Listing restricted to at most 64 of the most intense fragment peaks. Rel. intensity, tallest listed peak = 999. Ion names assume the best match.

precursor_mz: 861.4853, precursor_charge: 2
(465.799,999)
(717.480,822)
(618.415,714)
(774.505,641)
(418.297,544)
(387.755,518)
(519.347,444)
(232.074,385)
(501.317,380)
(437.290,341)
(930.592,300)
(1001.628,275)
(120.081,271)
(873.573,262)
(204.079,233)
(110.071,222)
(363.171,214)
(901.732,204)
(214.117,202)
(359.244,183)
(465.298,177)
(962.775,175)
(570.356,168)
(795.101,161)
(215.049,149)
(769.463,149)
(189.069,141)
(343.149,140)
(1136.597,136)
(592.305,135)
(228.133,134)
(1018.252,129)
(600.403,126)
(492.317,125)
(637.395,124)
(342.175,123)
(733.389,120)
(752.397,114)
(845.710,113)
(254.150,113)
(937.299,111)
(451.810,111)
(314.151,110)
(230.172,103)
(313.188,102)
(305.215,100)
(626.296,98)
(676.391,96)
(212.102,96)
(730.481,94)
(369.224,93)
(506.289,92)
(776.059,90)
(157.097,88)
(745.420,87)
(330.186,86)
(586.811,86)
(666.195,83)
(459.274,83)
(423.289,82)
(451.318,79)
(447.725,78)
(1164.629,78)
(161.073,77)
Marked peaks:
- y3, 363.171
- b1, 418.297
- b2, 519.347
- b3, 618.415
- b4, 717.480
- b5, 774.505
- b6, 873.573
- b7, 930.592
- b8, 1001.628
- b3-H2O, 600.403
- int. GVG, 214.117
- int. VGA, 228.133
- int. VGVG, 313.188
- tag ion, 305.215
ID: (+304.21)-ITVVGVGAVGMAC(+57.02)AI 99%
Calculated monoisotopic mass: 1720.9540 Da | Bond coverage: 9 of 14 | Organism: Homo sapiens | Precursor neutral mass: 1720.956 Da | Termini: one end was not made by the enzyme | Order not shown by the fragments: V9-A12, C13-I15

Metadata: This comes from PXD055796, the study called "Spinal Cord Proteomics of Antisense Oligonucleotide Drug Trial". The specimen is from Homo sapiens. Conditions of this sample: run type: fraction series; material: spinal cord tissue; extract: high-pH reversed-phase peptide fraction; fraction: 23. Protein digestion was performed with trypsin. Fragmentation: HCD; instrument: Orbitrap Astral.